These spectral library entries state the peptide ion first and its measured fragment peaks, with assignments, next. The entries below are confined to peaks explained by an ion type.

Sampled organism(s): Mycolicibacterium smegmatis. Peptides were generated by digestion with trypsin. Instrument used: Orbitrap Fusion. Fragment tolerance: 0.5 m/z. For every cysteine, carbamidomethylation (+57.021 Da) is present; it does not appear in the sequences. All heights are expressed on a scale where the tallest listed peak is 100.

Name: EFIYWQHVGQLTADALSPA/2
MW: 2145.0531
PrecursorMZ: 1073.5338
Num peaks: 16
120.20 7 imm. F
136.07 14 imm. Y
159.02 16 imm. W
169.06 8 y2-18
187.13 100 y2
249.13 12 a2
256.15 10 y3-18
274.11 23 y3
277.18 18 b2
372.20 10 b3-18
390.18 8 b3
535.26 8 b4-18
553.24 8 b4
711.27 8 a5
1075.70 11 a8
1103.55 7 b8
Est. probability: 0.99

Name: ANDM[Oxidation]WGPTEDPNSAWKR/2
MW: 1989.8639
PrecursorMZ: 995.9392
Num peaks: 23
159.06 14 imm. W
175.11 34 y1
186.15 11 b2
301.19 37 b3
303.23 18 y2
431.23 7 b4-17
448.09 26 b4
489.32 15 y3
560.30 8 y4
606.23 19 a5
647.25 7 y5
679.56 16 y12^2
761.40 10 y6
772.64 12 y13^2
858.41 100 y7
859.47 59 y7 iso1
955.49 16 y8-18
973.53 11 y8
1102.53 8 y9
1300.64 24 y11
1301.65 24 y11 iso1
1339.59 7 y12-18
1357.69 29 y12
Est. probability: 0.99

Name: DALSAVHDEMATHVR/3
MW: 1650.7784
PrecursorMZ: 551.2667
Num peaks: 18
157.11 12 y1-18
159.06 98 a2
175.13 46 y1
187.04 52 b2
274.15 17 y2
300.13 14 b3
411.22 22 y3
422.64 11 y11^3 or y7^2
512.40 18 y4
548.52 100 y9^2
583.37 16 y5
677.00 82 y12^2
714.41 28 y6
715.35 13 y6 iso1
733.62 18 y13^2
843.46 18 y7
958.41 44 y8
1095.54 23 y9
Est. probability: 0.99

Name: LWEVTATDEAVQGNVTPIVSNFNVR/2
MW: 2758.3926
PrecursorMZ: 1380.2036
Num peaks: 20
157.21 9 y1-18
159.11 10 imm. W
175.18 24 y1
272.10 18 a2
300.16 34 b2
371.20 13 y3-17
388.27 21 y3
429.22 36 b3
649.35 15 y5
700.36 10 b6
736.34 56 y6
737.40 10 y6 iso1
801.49 10 b7
835.37 21 y7
916.43 10 b8
1045.58 100 y9
1046.52 28 y9 iso1
1146.70 37 y10
1147.59 16 y10 iso1
1416.89 14 y13
Est. probability: 0.99